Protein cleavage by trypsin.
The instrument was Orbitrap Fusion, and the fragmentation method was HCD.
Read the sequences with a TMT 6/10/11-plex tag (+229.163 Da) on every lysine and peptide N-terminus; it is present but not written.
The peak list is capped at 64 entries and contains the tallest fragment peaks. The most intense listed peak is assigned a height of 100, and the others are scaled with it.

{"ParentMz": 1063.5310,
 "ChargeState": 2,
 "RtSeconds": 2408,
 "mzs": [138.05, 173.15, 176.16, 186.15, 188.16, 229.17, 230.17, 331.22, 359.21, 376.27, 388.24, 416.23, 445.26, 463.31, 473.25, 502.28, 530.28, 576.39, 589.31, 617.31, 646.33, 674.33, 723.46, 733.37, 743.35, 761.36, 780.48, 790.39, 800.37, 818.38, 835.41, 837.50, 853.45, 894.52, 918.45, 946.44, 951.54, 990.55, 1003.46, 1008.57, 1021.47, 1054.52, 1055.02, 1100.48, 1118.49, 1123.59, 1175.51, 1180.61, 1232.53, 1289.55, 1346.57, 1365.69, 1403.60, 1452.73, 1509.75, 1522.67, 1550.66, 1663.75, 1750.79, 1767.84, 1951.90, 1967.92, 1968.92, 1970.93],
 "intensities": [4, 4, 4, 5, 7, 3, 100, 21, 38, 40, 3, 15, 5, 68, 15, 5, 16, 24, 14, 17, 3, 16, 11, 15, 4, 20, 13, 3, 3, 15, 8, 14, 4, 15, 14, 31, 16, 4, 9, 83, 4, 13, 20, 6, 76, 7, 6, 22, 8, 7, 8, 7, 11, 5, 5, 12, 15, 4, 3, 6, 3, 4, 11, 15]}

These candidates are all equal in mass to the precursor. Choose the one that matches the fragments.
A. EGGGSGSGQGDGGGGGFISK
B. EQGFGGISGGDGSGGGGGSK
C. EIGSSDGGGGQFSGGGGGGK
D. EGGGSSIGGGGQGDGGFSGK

Option: A; peptide: EGGGSGSGQGDGGGGGFISK.

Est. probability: 0.99
Peak labels: y1 = 376.27 | y2 = 463.31 | y3 = 576.39 | y4 = 723.46 | y5 = 780.48 | y6 = 837.50 | y7 = 894.52 | y8 = 951.54 | y9 = 1008.57 | y10 = 1123.59 | y11 = 1180.61 | y13 = 1365.69 | y14 = 1452.73 | y15 = 1509.75 | y19 = 1767.84 | b1 = 359.21 | b2 = 416.23 | b3 = 473.25 | b4 = 530.28 | b5 = 617.31 | b6 = 674.33 | b7 = 761.36 | b8 = 818.38 | b9 = 946.44 | b10 = 1003.46 | b11 = 1118.49 | b12 = 1175.51 | b13 = 1232.53 | b14 = 1289.55 | b15 = 1346.57 | b16 = 1403.60 | b17 = 1550.66 | b18 = 1663.75 | b19 = 1750.79 | y9-H2O = 990.55 | b7-H2O = 743.35 | b8-H2O = 800.37 | b11-H2O = 1100.48 | a1 = 331.22 | a2 = 388.24 | a3 = 445.26 | a4 = 502.28 | a5 = 589.31 | a6 = 646.33 | a7 = 733.37 | a8 = 790.39 | a9 = 918.45 | a17 = 1522.67 | precursor-H2O^2 = 1054.52 | precursor-NH3^2 = 1055.02 | intact tag = 230.17